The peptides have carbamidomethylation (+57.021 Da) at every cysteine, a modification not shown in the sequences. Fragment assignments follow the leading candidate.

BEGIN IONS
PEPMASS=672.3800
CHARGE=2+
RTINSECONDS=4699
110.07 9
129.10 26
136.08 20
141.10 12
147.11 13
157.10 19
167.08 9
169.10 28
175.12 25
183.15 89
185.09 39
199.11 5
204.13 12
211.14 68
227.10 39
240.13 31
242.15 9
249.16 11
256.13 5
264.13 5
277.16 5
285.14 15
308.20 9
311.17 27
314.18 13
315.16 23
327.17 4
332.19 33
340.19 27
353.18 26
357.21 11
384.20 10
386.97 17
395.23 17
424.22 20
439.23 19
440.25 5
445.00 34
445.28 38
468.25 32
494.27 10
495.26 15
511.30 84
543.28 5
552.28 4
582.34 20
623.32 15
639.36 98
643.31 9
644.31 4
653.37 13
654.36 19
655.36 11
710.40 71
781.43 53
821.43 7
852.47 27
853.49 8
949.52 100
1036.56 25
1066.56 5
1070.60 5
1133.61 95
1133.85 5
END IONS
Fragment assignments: 141.10 [PA-CO internal], 157.10 [PS-CO internal], 167.08 [PS-H2O internal], 169.10 [PA internal], 175.12 [y1], 183.15 [a2], 185.09 [PS internal], 211.14 [b2], 240.13 [PAA internal], 256.13 [SPA internal], 308.20 [b3], 311.17 [PAAA internal], 327.17 [SPAA internal], 353.18 [PSPA internal], 395.23 [b4], 424.22 [PSPAA internal], 439.23 [PAAAGA internal], 494.27 [y5-NH3], 495.26 [PSPAAA internal], 511.30 [y5], 582.34 [y6], 639.36 [y7], 710.40 [y8], 781.43 [y9], 852.47 [y10], 949.52 [y11], 1036.56 [y12], 1133.61 [y13]
Likeliest peptide: PLPSPAAAGAPPAAR, fairly high
Molecular formula: C60H98N18O17; Theoretical neutral mass: 1342.7357 Da; Cleavages seen: 10 of 14; Measured neutral mass: 1342.745 Da; Stretches of unproven order: P1-L2, P11-A14

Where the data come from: The sample comes from Homo sapiens. Sample conditions: strain: HEK293T; material: cells; method: Q Exactive, data-dependent MS/MS. MS2 fragmentation method: HCD.